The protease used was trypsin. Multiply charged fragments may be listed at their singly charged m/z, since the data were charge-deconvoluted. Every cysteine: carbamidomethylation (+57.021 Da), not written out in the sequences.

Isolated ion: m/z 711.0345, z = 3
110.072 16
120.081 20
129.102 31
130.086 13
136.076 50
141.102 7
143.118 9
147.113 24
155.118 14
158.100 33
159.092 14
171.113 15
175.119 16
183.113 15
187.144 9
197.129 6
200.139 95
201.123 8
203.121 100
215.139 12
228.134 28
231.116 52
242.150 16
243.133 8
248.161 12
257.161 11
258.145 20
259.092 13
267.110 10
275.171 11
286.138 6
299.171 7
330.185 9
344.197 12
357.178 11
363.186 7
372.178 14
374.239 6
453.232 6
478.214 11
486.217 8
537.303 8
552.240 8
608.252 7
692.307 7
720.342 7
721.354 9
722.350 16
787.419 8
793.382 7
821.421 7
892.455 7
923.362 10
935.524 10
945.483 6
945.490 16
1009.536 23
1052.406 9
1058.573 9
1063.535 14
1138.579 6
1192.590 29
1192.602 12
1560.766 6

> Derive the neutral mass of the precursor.
Computed: 2130.082 Da. Method: (m/z − 1.00728) × 3.

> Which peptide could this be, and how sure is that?
MVVAAVGVEHEPFVEYVQK
Est. probability: 99%
Alternative assignments: none found

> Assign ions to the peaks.
y1 +K (147.113) | y2 +Q (275.171) | y3 +V (374.239) | y4 +Y (537.303) | y8 (1009.536) | y9 +E (1138.579) | y13 (1560.766) | b2 +MV (231.116) | b3 +V (330.185) | y1-H2O (129.102) | y1-NH3 (130.086) | y2-H2O (257.161) | y2-NH3 (258.145) | y14-H2O^2 (821.421) | y16-H2O^2 (892.455) | a2 (203.121) | internal-AVG (228.134) | internal-VAA (242.150) | internal-GVE (286.138) | internal-AAVG (299.171) | internal-PFV (344.197) | H immonium (110.072) | F immonium (120.081) | Y immonium (136.076)

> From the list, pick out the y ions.
y1, y2, y3, y4, y8, y9 and y13.